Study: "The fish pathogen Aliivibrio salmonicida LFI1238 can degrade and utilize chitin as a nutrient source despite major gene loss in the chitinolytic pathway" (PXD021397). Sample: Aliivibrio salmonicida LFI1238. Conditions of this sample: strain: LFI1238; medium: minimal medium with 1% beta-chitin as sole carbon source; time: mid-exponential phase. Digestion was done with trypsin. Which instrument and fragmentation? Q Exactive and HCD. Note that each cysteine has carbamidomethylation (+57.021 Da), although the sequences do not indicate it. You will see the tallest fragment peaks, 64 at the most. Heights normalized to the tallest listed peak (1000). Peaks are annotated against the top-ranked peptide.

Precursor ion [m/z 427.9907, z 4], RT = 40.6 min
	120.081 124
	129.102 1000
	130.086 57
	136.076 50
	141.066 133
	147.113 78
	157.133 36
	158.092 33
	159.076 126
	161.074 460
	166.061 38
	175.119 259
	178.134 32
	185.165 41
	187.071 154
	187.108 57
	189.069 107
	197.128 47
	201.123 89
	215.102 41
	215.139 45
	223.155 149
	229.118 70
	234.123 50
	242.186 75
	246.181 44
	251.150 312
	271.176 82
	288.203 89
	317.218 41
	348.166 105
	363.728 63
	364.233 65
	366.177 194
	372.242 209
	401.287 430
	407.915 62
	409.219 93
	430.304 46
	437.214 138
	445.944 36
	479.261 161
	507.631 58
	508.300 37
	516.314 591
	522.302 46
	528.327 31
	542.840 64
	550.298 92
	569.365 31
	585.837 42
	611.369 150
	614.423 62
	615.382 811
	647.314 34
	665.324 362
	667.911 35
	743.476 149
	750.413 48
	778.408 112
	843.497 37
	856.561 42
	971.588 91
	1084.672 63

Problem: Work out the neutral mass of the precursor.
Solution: Neutral mass = 4 × (m/z − 1.00728) = 1707.934 Da.

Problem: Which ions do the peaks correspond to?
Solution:
* 158.092 = y1-NH3
* 159.076 = internal GE-CO
* 161.074 = a2
* 175.119 = y1
* 187.071 = internal GE
* 187.108 = internal VD-CO
* 189.069 = b2
* 201.123 = internal LD-CO
* 215.102 = internal VD
* 223.155 = internal LH-CO
* 229.118 = internal LD
* 242.186 = internal IK
* 251.150 = internal LH
* 271.176 = y2-NH3
* 288.203 = y2
* 363.728 = y6-NH3++
* 364.233 = internal LHL
* 366.177 = internal HLD
* 372.242 = y6++
* 401.287 = y3
* 407.915 = y10+++
* 437.214 = internal GELH
* 479.261 = internal LHLD
* 507.631 = y13+++
* 516.314 = y4
* 542.840 = y9++
* 611.369 = y10++
* 615.382 = y5
* 667.911 = y11++
* 743.476 = y6
* 856.561 = y7
* 971.588 = y8
* 1084.672 = y9

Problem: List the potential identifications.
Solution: GMGELHLDIKVDILR
Match confidence: 99%
Runners-up: none found

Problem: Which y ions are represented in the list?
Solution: y1, y2, y3, y4, y5, y6, y7, y8, y9, y10, y11 and y13.

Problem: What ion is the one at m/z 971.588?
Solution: The ion observed at m/z 971.588 is y8. It represents the last 8 residues (DIKVDILR), charge 1+.

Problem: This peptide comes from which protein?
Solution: Elongation factor G (fusA, B6ENH1), residues 449 to 463.